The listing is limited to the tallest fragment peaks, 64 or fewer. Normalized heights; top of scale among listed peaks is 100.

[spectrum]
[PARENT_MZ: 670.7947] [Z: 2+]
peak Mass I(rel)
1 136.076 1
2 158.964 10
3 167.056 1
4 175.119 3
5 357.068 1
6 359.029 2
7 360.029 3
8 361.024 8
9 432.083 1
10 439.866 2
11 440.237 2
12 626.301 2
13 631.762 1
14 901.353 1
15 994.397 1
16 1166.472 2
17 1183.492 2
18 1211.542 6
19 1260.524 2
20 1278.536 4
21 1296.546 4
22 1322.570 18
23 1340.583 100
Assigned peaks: 175.119 (y1), 440.237 (y4), 626.301 (y6), 1211.542 (y11), 901.353 (b8), 1166.472 (b11), 994.397 (y9-NH3), 1340.583 (precursor), 136.076 (imm(Y))
Candidates, best first:
1) ETVYAEGEHAGR, carrying a sodium ion in place of a proton (+21.982 Da) at an undetermined site, probability 40%
Neutral mass: 1339.575 Da

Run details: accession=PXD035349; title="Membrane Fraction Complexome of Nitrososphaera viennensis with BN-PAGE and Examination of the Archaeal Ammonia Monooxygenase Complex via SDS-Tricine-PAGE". Derived from Nitrososphaera viennensis EN76. The study characterises the membrane protein complexes of the ammonia-oxidizing archaeon Nitrososphaera viennensis to determine the subunit composition of the ammonia monooxygenase (AMO) complex. Membrane proteins from bioreactor-grown cells were separated by blue native PAGE, and gel bands were analysed by proteomics. The main AMO band was further resolved by SDS-Tricine-PAGE, and an AmoC band was digested with trypsin, chymotrypsin or GluC to distinguish AmoC homologs. Sample details: strain: EN76; material: membrane fraction; medium: freshwater medium with ammonium chloride and pyruvate; setting: continuous bioreactor culture; extract: n-dodecyl-beta-D-maltoside solubilised membrane proteins, gel bands. Protein cleavage by trypsin. Acquired on Q Exactive HF. Where isotope peaks gave a fragment's charge, it was converted to its singly charged m/z.